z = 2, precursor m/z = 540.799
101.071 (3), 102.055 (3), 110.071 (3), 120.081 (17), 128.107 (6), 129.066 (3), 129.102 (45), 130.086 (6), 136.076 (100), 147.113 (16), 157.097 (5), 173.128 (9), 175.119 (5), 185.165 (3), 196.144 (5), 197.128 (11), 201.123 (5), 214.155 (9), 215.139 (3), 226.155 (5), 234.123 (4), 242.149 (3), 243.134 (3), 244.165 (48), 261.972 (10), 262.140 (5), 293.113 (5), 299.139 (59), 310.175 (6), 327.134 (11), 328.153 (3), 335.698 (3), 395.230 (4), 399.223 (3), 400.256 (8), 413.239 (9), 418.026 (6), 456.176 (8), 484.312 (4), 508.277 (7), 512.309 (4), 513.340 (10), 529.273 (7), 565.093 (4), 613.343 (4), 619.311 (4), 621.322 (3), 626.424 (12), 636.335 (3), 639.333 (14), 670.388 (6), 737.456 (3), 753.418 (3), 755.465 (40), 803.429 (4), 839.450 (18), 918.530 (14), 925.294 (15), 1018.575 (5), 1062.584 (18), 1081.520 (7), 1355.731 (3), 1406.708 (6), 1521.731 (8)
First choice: QISIESLYK (fairly confident)
Modified residues: none
Monoisotopic mass: 1079.5863 Da
Matched intensity: 34%
Bonds covered: 4 of 8
Precursor neutral mass: 1079.583 Da
Peaks accounted for:
101.07  a1
102.06  imm(E)
129.10  y1-H2O
130.09  y1-NH3
136.08  imm(Y)
147.11  y1
214.16  a2
242.15  b2
310.18  y2
621.32  y5-H2O
639.33  y5
753.42  b7-H2O
839.45  y7

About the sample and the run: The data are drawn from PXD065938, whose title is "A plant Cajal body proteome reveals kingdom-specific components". This sample is of Nicotiana benthamiana origin. Conditions of this sample: material: leaf nuclear fractions and isolated Cajal bodies; extract: fluorescence-activated sorted nuclei and particles, crosslink reversed; method: label-free, Orbitrap Exploris 480, top20 HCD; pooled peak list. The protease here was trypsin. Note that fragments of known charge are reported as if singly charged.